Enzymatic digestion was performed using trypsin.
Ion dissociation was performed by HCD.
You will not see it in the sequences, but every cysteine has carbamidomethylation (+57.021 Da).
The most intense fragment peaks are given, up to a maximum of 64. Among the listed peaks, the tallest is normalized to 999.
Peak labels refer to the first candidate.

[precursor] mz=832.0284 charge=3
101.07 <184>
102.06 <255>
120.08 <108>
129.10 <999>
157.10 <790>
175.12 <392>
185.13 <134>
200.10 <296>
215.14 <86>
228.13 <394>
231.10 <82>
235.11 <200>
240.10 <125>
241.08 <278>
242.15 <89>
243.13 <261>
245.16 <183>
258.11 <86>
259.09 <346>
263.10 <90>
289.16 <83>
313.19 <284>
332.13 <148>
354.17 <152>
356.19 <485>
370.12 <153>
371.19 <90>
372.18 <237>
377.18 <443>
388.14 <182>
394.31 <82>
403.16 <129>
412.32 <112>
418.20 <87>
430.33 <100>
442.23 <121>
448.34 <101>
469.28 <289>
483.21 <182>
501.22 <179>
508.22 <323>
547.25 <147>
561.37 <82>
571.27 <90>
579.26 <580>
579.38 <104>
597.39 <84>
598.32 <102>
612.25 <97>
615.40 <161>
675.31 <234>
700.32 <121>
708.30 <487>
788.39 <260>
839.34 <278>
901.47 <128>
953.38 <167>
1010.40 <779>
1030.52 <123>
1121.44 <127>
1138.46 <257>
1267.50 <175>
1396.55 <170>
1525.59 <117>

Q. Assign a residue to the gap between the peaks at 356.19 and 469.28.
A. The gap amounts to 113.09; the matching residue is leucine or isoleucine (L/I) at residue mass 113.08.

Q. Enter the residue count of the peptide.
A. It has 21 residues.

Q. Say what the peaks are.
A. 175.12 [y1], 377.18 [y3], 508.22 [y4], 579.26 [y5], 708.30 [y6], 839.34 [y7], 953.38 [y8], 1010.40 [y9], 1138.46 [y10], 1267.50 [y11], 1396.55 [y12], 1525.59 [y13], 157.10 [b1], 228.13 [b2], 356.19 [b3], 469.28 [b4], 598.32 [b5], 1121.44 [y10-NH3], 129.10 [a1], 200.10 [int. AQ], 215.14 [int. LE-CO], 231.10 [int. EE-CO], 240.10 [int. EQ-H2O], 241.08 [int. EE-H2O], 242.15 [int. QL], 243.13 [int. LE], 258.11 [int. EQ], 259.09 [int. EE], 313.19 [int. AQL], 332.13 [int. MEA], 354.17 [int. LEE-H2O], 370.12 [int. EEE-H2O], 371.19 [int. QLE], 372.18 [int. LEE], 388.14 [int. EEE], 442.23 [int. AQLE], 501.22 [int. LEEE], 101.07 [immonium Q], 102.06 [immonium E]

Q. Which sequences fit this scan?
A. (+43.01)-IAQLEEELEEEQGNMEAMSDR
P(correct): 0.99
Could also be: none found

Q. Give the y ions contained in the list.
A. y1, y3, y4, y5, y6, y7, y8, y9, y10, y11, y12 and y13.

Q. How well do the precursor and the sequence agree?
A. By calculation the m/z is 832.0285, which means an error of -0.1 ppm.